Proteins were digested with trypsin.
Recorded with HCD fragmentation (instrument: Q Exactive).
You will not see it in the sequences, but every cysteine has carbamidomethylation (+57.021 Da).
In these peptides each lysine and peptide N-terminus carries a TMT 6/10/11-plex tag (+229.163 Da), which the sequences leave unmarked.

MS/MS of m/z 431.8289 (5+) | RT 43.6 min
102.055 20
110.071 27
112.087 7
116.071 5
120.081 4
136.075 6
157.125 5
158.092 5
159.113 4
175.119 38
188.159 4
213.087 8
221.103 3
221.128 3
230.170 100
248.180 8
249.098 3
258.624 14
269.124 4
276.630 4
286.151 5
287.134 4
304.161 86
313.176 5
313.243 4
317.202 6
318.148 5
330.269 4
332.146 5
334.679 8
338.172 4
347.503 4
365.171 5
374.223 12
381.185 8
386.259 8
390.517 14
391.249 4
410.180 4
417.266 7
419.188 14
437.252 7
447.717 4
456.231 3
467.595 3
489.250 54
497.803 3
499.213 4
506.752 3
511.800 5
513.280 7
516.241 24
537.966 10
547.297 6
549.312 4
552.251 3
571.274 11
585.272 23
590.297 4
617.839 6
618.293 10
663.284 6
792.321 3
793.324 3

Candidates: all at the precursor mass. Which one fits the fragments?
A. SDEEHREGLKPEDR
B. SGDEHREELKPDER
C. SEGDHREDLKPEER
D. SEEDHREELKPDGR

SGDEHREELKPDER, labeled B.

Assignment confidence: 99%
Peak annotations: Imm-E 102.055; Imm-H 110.071; Imm-R-NH3 112.087; y(1)-NH3 158.092; y(1) 175.119; int PD 213.087; whole tag 230.170; y(4)++ 258.624; y(2)-H2O 286.151; y(2)-NH3 287.134; y(2) 304.161; b(1) 317.202; b(7)+++ 347.503; b(2) 374.223; b(8)+++ 390.517; y(3) 419.188; y(5)++ 437.252; b(6)-NH3++ 447.717; b(6)++ 456.231; y(9)+++ 467.595; b(3) 489.250; y(4)-NH3 499.213; y(10)+++ 513.280; y(4) 516.241; b(10)+++ 547.297; y(7)-H2O++ 549.312; int EHRE 552.251; b(8)++ 585.272; a(4) 590.297; b(4) 618.293